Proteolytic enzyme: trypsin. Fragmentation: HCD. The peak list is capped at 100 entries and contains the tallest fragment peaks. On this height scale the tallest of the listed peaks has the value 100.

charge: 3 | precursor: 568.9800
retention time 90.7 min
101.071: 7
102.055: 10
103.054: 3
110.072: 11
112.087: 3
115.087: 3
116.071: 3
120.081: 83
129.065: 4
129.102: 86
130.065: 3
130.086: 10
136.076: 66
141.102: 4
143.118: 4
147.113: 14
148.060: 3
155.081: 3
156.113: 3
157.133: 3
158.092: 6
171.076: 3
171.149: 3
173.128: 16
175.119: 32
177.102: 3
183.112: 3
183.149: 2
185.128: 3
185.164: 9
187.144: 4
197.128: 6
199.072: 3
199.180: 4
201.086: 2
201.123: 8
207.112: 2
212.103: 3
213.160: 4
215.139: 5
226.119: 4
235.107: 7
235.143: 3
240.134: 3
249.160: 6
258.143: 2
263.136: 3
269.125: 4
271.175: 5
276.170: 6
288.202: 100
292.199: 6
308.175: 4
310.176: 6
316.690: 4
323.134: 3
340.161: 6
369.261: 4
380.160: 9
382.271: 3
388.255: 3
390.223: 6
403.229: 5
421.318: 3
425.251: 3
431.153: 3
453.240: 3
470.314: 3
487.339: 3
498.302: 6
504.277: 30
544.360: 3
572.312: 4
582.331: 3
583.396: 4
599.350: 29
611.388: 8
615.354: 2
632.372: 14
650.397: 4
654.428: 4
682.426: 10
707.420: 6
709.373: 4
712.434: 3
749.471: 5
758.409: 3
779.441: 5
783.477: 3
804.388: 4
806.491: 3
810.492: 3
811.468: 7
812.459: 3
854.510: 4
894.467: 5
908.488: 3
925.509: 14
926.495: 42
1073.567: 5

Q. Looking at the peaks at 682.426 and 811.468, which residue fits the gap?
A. Gap of 129.042 observed, consistent with residue mass 129.043 for glutamine (Q) with deamidation.

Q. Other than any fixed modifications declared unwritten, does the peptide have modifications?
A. Yes, the peptide bears deamidation on Q7.

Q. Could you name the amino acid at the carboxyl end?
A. Arginine [R].

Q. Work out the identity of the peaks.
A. 175.119 = y1; 288.202 = y2; 403.229 = y3; 504.277 = y4; 632.372 = y5; 316.690 = y5^2; 779.441 = y6; 390.223 = y6^2; 894.467 = y7; 213.160 = b2; 369.261 = b3; 498.302 = b4; 611.388 = b5; 682.426 = b6; 811.468 = b7; 926.495 = b8; 1073.567 = b9; 709.373 = b12^2; 158.092 = y1-NH3; 271.175 = y2-NH3; 308.175 = y5-NH3^2; 908.488 = b8-H2O; 185.164 = a2; 583.396 = a5; 654.428 = a6; 783.477 = a7; 157.133 = int IA-CO; 185.128 = int IA; 201.086 = int AQ[Deamidated]; 276.170 = int FK; 102.055 = immonium E; 112.087 = immonium R-NH3; 120.081 = immonium F

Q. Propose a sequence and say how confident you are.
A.
1. LVREIAQ[Deamidated]DFKTDLR (prob. 99%)

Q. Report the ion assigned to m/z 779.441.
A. The peak at m/z 779.441 is y6: the last 6 residues (FKTDLR), charge 1+.